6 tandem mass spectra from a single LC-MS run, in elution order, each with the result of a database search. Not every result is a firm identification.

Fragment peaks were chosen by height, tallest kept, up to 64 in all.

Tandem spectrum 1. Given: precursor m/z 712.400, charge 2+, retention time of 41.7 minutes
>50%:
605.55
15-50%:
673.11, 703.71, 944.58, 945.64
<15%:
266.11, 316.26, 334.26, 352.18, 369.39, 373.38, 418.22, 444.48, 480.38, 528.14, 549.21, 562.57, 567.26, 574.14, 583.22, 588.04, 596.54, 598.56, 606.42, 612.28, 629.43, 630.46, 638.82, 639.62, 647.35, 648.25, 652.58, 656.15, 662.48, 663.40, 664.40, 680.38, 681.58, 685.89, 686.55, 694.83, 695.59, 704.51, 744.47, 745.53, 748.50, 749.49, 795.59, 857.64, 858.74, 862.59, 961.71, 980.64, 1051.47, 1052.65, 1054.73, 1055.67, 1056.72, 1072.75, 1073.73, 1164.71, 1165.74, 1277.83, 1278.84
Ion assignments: 373.38 = y3 | 444.48 = y4 | 629.43 = y6 | 744.47 = y7 | 857.64 = y8 | 944.58 = y9 | 1072.75 = y10 | 605.55 = y11++ | 656.15 = y12++ | 352.18 = b3 | 480.38 = b4 | 567.26 = b5 | 680.38 = b6 | 795.59 = b7 | 980.64 = b9 | 1051.47 = b10 | 1164.71 = b11 | 1277.83 = b12 | 1054.73 = y10-H2O | 1055.67 = y10-NH3 | 334.26 = b3-H2O | 549.21 = b5-H2O | 662.48 = b6-H2O | 703.71 = precursor-H2O++ | 630.46 = y6 isotope | 745.53 = y7 isotope | 858.74 = y8 isotope | 945.64 = y9 isotope | 1052.65 = b10 isotope | 1056.72 = y10-NH3 isotope | 1073.73 = y10 isotope | 1165.74 = b11 isotope | 1278.84 = b12 isotope
Peptide matches:
- LTHQSIDNAALLK	0.99
Source protein: Alpha-acetolactate synthase (alsS, A0A0H3KI69)
Observed mass: 1422.785 Da

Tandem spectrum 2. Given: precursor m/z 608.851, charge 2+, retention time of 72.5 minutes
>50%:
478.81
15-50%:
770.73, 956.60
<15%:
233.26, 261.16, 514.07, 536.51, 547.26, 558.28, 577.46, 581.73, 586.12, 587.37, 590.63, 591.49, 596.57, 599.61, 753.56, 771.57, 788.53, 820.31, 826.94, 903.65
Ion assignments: 788.53 = y8 | 956.60 = y10 | 478.81 = y10++ | 261.16 = b2 | 770.73 = y8-H2O | 233.26 = a2
Peptide matches:
- FIPAGSVVLEGK	0.90
Source protein: Uncharacterized protein (NWMN_0685, A0A0H3K7J3)
Observed mass: 1215.687 Da

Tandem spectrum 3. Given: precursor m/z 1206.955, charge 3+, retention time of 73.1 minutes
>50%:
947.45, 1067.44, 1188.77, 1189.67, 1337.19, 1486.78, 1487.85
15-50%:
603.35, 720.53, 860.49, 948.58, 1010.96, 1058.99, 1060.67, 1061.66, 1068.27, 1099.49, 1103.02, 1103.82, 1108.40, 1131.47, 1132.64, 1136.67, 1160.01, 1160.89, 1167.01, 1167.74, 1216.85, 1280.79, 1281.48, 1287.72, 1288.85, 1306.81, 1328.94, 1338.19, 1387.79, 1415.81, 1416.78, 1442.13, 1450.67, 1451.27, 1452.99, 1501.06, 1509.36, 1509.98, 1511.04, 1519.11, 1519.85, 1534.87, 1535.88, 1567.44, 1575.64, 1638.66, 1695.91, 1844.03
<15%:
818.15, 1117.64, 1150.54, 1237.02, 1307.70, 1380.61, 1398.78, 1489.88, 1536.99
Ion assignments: 603.35 = y5 | 860.49 = y8 | 947.45 = y9 | 1060.67 = y10 | 1188.77 = y12 | 1287.72 = y13 | 1415.81 = y14 | 1486.78 = y15 | 1328.94 = y25++ | 1519.11 = y28++ | 1575.64 = y29++ | 1117.64 = y31+++ | 720.53 = b7 | 1306.81 = b12 | 1534.87 = b14 | 1010.96 = b18++ | 1067.44 = b19++ | 1103.02 = b20++ | 1167.01 = b21++ | 1337.19 = b25++ | 1380.61 = b26++ | 1451.27 = b28++ | 1398.78 = y14-NH3 | 1509.98 = y28-H2O++ | 1387.79 = b13-H2O | 948.58 = y9 isotope | 1061.66 = y10 isotope | 1189.67 = y12 isotope | 1288.85 = y13 isotope | 1307.70 = b12 isotope | 1416.78 = y14 isotope
Peptide matches:
- VAVEALHENSQKVENKNEIAQVGAISAADEEIGR	0.99
Source protein: Chaperonin GroEL (groEL, A6QIM7)
Observed mass: 3617.843 Da

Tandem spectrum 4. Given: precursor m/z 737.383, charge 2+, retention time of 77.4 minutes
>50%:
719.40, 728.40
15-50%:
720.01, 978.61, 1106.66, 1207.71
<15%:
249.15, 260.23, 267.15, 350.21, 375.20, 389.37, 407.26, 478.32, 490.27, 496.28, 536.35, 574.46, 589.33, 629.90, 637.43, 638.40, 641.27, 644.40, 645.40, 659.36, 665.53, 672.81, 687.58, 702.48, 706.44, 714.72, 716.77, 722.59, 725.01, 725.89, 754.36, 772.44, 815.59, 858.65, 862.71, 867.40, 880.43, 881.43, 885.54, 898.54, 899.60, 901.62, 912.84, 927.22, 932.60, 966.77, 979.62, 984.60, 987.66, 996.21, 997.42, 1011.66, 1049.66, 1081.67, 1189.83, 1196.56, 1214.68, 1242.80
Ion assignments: 260.23 = y2 | 375.20 = y3 | 490.27 = y4 | 589.33 = y5 | 702.48 = y6 | 815.59 = y7 | 978.61 = y8 | 1049.66 = y9 | 1106.66 = y10 | 1207.71 = y11 | 267.15 = b2 | 496.28 = b5 | 659.36 = b6 | 772.44 = b7 | 885.54 = b8 | 984.60 = b9 | 1214.68 = b11 | 1189.83 = y11-H2O | 249.15 = b2-H2O | 350.21 = b3-H2O | 407.26 = b4-H2O | 478.32 = b5-H2O | 641.27 = b6-H2O | 754.36 = b7-H2O | 867.40 = b8-H2O | 1081.67 = b10-H2O | 1196.56 = b11-H2O | 728.40 = precursor-H2O++ | 979.62 = y8 isotope
Peptide matches:
- EHTGAYLIVDDLK	0.99
Observed mass: 1472.751 Da

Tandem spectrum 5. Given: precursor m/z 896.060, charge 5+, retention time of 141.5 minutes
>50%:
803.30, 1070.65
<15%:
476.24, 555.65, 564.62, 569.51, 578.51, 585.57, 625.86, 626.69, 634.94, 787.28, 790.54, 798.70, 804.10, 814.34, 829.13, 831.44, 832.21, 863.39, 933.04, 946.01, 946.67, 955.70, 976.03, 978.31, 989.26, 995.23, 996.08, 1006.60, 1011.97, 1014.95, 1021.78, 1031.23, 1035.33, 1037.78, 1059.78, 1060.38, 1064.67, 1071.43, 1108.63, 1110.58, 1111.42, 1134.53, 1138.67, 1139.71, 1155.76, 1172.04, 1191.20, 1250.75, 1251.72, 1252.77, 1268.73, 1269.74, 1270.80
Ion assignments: 790.54 = y7 | 946.67 = y9 | 1059.78 = y10 | 1070.65 = y30+++ | 569.51 = b5 | 578.51 = b9++ | 1268.73 = b10 | 634.94 = b10++ | 1138.67 = b9-NH3 | 1250.75 = b10-H2O | 1251.72 = b10-NH3 | 1139.71 = b9-NH3 isotope | 1252.77 = b10-NH3 isotope | 1269.74 = b10 isotope
Peptide matches:
- QLVDIERDWIPEGEGQSLYIRPFVFATEGALGVGASHQYK	0.45
- QLVDLERDWIPEGEGQSLYIRPFVFATEGALGVGASHQYK	0.45
I/L variants: identical fragment masses.
Observed mass: 4475.264 Da

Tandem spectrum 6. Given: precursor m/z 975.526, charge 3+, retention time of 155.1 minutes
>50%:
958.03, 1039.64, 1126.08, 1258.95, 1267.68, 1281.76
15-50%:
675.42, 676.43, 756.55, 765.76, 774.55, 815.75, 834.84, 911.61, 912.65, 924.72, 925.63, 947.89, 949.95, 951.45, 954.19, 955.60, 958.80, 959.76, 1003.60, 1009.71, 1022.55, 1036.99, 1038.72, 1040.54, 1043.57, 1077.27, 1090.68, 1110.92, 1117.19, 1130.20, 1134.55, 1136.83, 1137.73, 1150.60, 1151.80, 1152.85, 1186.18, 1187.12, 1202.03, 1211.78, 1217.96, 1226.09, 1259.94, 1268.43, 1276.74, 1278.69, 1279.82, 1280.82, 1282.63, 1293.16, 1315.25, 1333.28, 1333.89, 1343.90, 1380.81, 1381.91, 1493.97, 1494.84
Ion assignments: 675.42 = y6 | 1150.60 = y10 | 1278.69 = y11 | 1226.09 = y23++ | 1126.08 = b21++ | 774.55 = y7 or b15++ | 1279.82 = y11 isotope
Peptide matches:
- IFITGNTVIDALSTTVQNDFVSTIINK	0.90
Source protein: UDP-N-acetylglucosamine 2-epimerase (non-hydrolyzing) (capP, A0A0H3KDG3)
Observed mass: 2923.556 Da

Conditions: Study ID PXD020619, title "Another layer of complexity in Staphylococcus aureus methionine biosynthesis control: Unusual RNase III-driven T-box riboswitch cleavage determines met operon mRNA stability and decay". Sampled organism(s): Staphylococcus aureus subsp. aureus str. Newman. Protease used: trypsin. Which fragmentation method? CID. Low-resolution MS/MS; allow 0.5 m/z on fragment masses.